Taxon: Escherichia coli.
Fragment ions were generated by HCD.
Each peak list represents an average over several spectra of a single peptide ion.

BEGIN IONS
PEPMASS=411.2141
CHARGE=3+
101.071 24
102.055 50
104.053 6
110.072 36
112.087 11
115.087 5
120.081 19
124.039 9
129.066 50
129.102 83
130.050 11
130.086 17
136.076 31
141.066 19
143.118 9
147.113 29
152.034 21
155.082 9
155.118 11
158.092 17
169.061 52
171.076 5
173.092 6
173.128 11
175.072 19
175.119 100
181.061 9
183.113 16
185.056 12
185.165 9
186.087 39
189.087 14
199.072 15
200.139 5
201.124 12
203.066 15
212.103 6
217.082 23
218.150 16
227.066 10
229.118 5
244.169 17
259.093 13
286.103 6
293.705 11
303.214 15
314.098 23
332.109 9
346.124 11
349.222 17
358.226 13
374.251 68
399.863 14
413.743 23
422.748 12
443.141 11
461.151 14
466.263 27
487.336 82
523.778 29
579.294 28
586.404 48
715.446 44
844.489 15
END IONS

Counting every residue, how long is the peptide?
A total of 11 residues.

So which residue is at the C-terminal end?
R, arginine.

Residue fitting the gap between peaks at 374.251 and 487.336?
Gap 113.085: leucine or isoleucine (L/I), residue mass 113.084.

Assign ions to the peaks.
{"175.119": "y1", "487.336": "y4", "374.251": "y3", "169.061": "b2-NH3", "102.055": "immonium E", "586.404": "y5", "715.446": "y6", "186.087": "b2", "523.778": "y9++", "579.294": "y10-NH3++", "466.263": "y8++", "101.071": "immonium Q", "314.098": "internal DSE-H2O", "217.082": "internal SE", "413.743": "y7-H2O++", "175.072": "internal DS-CO", "244.169": "y4++", "158.092": "a2", "349.222": "y6-H2O++", "844.489": "y7", "203.066": "internal DS", "199.072": "internal SE-H2O", "303.214": "y2", "189.087": "internal SE-CO", "461.151": "internal DSEE", "358.226": "y6++", "259.093": "internal EE", "201.124": "internal EV-CO", "185.056": "internal DS-H2O", "422.748": "y7++", "346.124": "internal SEE", "293.705": "y5++", "112.087": "immonium R-NH3", "332.109": "internal DSE", "229.118": "internal EV", "200.139": "internal AK"}

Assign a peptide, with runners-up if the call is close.
GQDSEEVIAKR, 99%

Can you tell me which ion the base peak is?
That peak, m/z 175.119, is y1: the last residue (R), charge 1+.

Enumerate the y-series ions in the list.
y1, y2, y3, y4, y5, y6, y7, y8 and y9.

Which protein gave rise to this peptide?
Guanylate kinase (gmk, P60546), residues 139 to 149.

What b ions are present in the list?
b2.